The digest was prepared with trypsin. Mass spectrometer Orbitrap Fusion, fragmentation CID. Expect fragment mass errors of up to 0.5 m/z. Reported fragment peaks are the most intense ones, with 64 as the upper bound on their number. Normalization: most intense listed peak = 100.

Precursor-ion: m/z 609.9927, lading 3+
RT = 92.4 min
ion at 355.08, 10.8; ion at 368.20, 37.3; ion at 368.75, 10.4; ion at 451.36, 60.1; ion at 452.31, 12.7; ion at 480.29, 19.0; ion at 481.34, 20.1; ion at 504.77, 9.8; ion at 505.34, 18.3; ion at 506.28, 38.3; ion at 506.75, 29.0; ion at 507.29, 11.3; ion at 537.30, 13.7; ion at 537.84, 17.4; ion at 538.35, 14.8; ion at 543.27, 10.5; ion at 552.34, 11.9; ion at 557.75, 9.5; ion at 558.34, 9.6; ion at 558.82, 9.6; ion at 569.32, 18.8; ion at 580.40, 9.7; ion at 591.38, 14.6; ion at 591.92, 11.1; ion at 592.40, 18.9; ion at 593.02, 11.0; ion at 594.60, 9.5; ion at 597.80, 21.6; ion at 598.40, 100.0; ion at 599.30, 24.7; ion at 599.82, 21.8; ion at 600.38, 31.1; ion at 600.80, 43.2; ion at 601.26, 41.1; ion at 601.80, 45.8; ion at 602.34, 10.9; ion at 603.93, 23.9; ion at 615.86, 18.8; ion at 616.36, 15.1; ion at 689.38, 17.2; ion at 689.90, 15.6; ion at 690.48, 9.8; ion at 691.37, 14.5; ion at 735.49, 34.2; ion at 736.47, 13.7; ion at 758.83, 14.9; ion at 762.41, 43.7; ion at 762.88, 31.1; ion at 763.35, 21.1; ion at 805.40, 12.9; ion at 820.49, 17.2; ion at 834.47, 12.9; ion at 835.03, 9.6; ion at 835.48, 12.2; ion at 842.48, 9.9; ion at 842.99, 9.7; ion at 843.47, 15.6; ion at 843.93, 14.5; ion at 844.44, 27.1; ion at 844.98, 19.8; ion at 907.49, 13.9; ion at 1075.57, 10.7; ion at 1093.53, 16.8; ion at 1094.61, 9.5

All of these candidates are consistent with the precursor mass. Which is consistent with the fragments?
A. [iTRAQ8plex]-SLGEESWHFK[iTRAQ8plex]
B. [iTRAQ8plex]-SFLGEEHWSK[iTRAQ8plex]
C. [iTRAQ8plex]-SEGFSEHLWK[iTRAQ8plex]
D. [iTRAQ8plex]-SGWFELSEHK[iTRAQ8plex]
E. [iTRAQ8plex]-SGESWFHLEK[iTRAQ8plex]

Option A. Ion types: b and y; matched: 13 for A, 4 for B, 3 for C, 4 for D and 4 for E.

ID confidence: near certain, 99%
Explained peaks: 368.20 = y3^2, 451.36 = y1, 452.31 = y1 13C, 504.77 = y5^2, 505.34 = b2, 569.32 = y6^2, 580.40 = y2-H2O, 598.40 = y2, 599.30 = y2 13C, 615.86 = b8^2, 689.38 = b9^2, 691.37 = b4, 735.49 = y3, 736.47 = y3 13C, 820.49 = b5, 907.49 = b6, 1093.53 = b7, 1094.61 = b7 13C